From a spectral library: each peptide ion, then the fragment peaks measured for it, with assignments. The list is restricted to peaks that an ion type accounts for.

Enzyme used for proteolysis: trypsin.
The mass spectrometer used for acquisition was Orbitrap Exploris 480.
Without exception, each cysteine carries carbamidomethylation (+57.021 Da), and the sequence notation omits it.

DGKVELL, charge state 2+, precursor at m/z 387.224
132.102, 94 = y1+
227.175, 7 = y2-H2O+
245.186, 9 = y2+
283.140, 17 = b3-H2O+
301.151, 14 = b3+
382.209, 28 = b4-H2O+
400.219, 35 = b4+
414.235, 18 = internal-GKVE
501.266, 15 = a5+
511.251, 9 = b5-H2O+
529.261, 100 = b5+
614.350, 16 = a6+
624.335, 9 = b6-H2O+
642.345, 48 = b6+
Reliability: probable, 90%